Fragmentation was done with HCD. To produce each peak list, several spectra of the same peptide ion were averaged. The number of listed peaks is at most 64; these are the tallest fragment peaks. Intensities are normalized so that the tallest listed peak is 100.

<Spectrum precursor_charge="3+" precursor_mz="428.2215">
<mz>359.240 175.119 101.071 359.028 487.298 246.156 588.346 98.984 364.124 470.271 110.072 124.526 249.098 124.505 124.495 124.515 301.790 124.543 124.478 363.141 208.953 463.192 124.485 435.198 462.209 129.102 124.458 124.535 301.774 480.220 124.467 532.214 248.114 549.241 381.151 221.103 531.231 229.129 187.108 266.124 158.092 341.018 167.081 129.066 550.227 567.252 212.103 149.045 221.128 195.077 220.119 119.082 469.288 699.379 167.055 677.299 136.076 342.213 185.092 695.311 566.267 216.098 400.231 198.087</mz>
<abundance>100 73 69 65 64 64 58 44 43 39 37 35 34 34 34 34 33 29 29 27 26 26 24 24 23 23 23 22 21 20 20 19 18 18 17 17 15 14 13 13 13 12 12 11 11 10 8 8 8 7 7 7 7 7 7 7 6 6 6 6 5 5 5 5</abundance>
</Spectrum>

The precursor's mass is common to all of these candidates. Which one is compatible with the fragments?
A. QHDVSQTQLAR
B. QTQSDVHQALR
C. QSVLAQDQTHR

A, which is QHDVSQTQLAR. Matches among the b and y ions: 10 for A, 3 for B and 2 for C.

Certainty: 99%
What each peak is: 359.240 = y3; 175.119 = y1; 101.071 = a1; 487.298 = y4; 246.156 = y2; 588.346 = y5; 364.124 = b3-NH3; 470.271 = y4-NH3; 110.072 = imm. H; 249.098 = b2-NH3; 363.141 = b3-H2O; 463.192 = b4-NH3; 462.209 = b4-H2O; 480.220 = b4; 248.114 = b2-H2O; 549.241 = b5-H2O; 381.151 = b3; 229.129 = y2-NH3; 187.108 = int(VS); 266.124 = b2; 158.092 = y1-NH3; 550.227 = b5-NH3; 567.252 = b5; 469.288 = y4-H2O; 699.379 = y6-NH3; 677.299 = b6-H2O; 342.213 = y3-NH3; 695.311 = b6; 216.098 = int(SQ); 198.087 = int(SQ-H2O)